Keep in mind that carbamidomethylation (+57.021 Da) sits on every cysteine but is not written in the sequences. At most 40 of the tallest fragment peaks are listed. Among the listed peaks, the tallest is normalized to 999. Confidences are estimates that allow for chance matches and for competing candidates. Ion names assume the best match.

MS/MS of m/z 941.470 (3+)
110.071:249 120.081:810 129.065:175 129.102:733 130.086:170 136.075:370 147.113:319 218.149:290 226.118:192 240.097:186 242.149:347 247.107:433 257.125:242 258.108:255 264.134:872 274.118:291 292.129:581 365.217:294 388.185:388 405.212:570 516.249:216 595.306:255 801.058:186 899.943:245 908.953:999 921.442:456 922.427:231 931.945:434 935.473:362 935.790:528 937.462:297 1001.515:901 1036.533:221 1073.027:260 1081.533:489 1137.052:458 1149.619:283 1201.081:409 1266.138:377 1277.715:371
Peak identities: 147.113 -> y1 +K, 218.149 -> y2 +A, 365.217 -> y3 +F, 595.306 -> y5 +TE, 937.462 -> y8 +NEV, 1036.533 -> y9 +V, 1149.619 -> y10 +L, 1277.715 -> y11 +K, 1001.515 -> y17^2, 1081.533 -> y18^2 +C, 1266.138 -> y21^2 +LQQ, 292.129 -> b2 +QY, 405.212 -> b3 +L, 129.102 -> y1-18, 130.086 -> y1-17, 1073.027 -> y18-17^2, 1137.052 -> y19-17^2, 1201.081 -> y20-17^2, 274.118 -> b2-18, 388.185 -> b3-17, 516.249 -> b4-17, 264.134 -> a2, 935.790 -> precursor-17^3, 242.149 -> internal LQ, 257.125 -> internal QQ, 110.071 -> Imm-H, 120.081 -> Imm-F, 136.075 -> Imm-Y
First choice: QYLQQCPFEDHVKLVNEVTEFAK
Confidence in the match: 99%
Modified residues: only the fixed ones | Calculated monoisotopic mass: 2821.3745 Da | Intensity explained: 74% | Bonds covered: 12 of 22 | Source protein: Albumin (ALB, P02768) | Protein positions: 53-75 | Organism: Homo sapiens | Neutral mass: 2821.388 Da

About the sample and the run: The biological material was derived from Homo sapiens. Experimental condition: material: urine; clinical group: healthy; extract: protein fraction (ultrafiltration retentate, digested); fraction: fraction 6; method: LC-MS/MS, Q Exactive. Fragmentation used: HCD.